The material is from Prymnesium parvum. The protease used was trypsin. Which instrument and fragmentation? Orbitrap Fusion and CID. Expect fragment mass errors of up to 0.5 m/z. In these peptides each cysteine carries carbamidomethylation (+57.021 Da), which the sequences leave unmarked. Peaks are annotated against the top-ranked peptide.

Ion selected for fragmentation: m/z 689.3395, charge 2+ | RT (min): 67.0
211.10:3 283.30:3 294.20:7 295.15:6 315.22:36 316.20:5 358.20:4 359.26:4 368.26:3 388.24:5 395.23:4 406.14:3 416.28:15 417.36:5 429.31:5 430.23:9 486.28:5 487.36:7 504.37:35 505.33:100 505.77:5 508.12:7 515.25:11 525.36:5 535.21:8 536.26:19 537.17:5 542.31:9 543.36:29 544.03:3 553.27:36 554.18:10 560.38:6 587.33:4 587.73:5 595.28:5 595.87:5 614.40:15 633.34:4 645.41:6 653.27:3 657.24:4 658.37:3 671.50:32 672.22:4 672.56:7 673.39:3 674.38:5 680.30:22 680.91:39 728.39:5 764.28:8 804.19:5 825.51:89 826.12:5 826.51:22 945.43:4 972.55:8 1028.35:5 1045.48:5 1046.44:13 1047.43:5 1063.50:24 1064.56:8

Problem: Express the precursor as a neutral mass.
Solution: It is 1376.664 Da, since (m/z − 1.00728) × 2 gives that value.

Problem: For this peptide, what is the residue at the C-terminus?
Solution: It is lysine (K).

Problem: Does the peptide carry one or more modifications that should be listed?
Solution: Nope.

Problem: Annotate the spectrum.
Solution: y3 315.22; b4-H2O 388.24; b4 406.14; y4 416.28; y4 isotope 417.36; a5 525.36; b5-H2O 535.21; b5-NH3 536.26; b5-NH3 isotope 537.17; b5 553.27; b5 isotope 554.18; y11++ 587.33; y6 614.40; b6-NH3 633.34; p-H2O++ 680.30; y7 728.39; b7 764.28; y8 825.51; b9-NH3 945.43; y9 972.55; b10-H2O 1045.48; b10-NH3 1046.44; b10-NH3 isotope 1047.43; b10 1063.50; b10 isotope 1064.56

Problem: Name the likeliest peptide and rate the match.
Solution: GFSNFPNPTTPAK (0.99)